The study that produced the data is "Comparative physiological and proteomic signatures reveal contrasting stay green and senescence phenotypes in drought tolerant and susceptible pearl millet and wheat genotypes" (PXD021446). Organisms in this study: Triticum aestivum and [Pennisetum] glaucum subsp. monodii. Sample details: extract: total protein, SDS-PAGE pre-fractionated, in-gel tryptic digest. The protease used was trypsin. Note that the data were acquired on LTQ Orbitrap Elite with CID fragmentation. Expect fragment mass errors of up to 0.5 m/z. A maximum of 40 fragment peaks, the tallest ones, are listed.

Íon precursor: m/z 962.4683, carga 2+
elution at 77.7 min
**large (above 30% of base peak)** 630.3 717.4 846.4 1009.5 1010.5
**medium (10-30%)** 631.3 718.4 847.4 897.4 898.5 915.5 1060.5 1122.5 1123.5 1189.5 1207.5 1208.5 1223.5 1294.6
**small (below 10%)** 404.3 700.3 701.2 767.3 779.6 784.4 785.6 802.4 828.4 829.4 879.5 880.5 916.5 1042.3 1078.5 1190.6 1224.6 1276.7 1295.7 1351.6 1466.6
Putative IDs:
* GLLSSDQTLYESPETQR, probability 99%
PTMs: none
Formula: C81H130N22O32
Calculated mass: 1922.9222 Da
Error: -0.1 ppm
Bond coverage: 9 of 16
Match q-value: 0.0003
Measured neutral mass: 1922.922 Da
Residues whose order the peaks leave open: G1-S5, P13-E14, T15-R17
Assignments:
m/z 1009.5: y8
m/z 717.4: y6
m/z 846.4: y7
m/z 630.3: y5
m/z 1010.5: y8 M+1
m/z 1122.5: y9
m/z 718.4: y6 M+1
m/z 1223.5: y10
m/z 897.4: b9-H2O
m/z 1207.5: b11
m/z 847.4: y7 M+1
m/z 1123.5: y9 M+1
m/z 1189.5: b11-H2O
m/z 915.5: b9
m/z 631.3: y5 M+1
m/z 1294.6: b12
m/z 1060.5: b10-H2O
m/z 1208.5: b11 M+1
m/z 1078.5: b10
m/z 404.3: y3
m/z 1276.7: b12-H2O
m/z 828.4: y7-H2O
m/z 784.4: b8-H2O
m/z 1224.6: y10 M+1
m/z 701.2: b7
m/z 916.5: b9 M+1
m/z 1351.6: y11
m/z 1295.7: b12 M+1
m/z 802.4: b8
m/z 1466.6: y12
m/z 700.3: y6-NH3